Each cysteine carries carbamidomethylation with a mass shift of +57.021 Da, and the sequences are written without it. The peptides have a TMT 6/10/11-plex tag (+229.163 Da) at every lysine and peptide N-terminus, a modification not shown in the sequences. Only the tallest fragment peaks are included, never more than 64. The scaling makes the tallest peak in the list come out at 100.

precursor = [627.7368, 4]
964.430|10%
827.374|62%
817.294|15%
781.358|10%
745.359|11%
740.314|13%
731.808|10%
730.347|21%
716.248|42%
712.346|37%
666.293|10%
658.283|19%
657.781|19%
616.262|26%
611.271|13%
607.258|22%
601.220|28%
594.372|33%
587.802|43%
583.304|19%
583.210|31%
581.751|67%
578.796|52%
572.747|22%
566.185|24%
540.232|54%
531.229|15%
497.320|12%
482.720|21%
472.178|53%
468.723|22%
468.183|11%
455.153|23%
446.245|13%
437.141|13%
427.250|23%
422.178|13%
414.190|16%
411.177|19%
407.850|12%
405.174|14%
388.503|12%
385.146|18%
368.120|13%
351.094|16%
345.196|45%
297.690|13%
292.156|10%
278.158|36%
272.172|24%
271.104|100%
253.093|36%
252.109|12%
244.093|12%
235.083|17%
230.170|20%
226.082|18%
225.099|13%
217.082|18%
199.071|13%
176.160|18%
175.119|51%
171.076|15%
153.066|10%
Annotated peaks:
y2+ +HD 271.104
y3+ +N 385.146
y4+ +S 472.178
y5+ +E 601.220
y6+ +D 716.248
y7+ +T 817.294
b1+ +D 345.196
b2+ +T 446.245
b3+ +H 583.304
b3++ 292.156
b4+ +E 712.346
b5+ +D 827.374
b5++ 414.190
b6+ +H 964.430
b6++ 482.720
b7++ +D 540.232
y2-H2O+ 253.093
y3-NH3+ 368.120
y4-NH3+ 455.153
y5-H2O+ 583.210
b7-H2O++ 531.229
b8-H3PO4++ 581.751
b11-H3PO4++ 740.314
internal TD-H2O 199.071
internal TD 217.082
internal EN-H2O 226.082
internal EN 244.093
internal NH 252.109
internal ESNH 468.183
intact tag 230.170
Suggested sequence: DTHEDHDT[+79.9663]STENTDESNHD, 55% / DTHEDHDTS[+79.9663]TENTDESNHD, 25% / DTHEDHDTST[+79.9663]ENTDESNHD, 15%
Protein match: Ran-specific GTPase-activating protein (RANBP1, P43487); Protein positions: 6-24; Measured neutral mass: 2506.918 Da

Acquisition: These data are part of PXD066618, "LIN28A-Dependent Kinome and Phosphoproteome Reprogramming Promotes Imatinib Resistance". The origin of the sample is Homo sapiens. The study compares the proteome and phosphoproteome of the K562 chronic myeloid leukemia cell line with an imatinib-resistant derivative (ImR), cultured with or without imatinib, to find mediators of tyrosine kinase inhibitor resistance. Further TMT plexes compare ImR cells with LIN28A shRNA knockdown against scrambled control, and K562 cells overexpressing LIN28A against empty vector. Each run is a high-pH fraction of one multiplexed TMT-11plex pool, so conditions are mixed within each run. The peptides come from proteins digested with trypsin. Instrument used: Q Exactive Plus. Fragmentation used: HCD.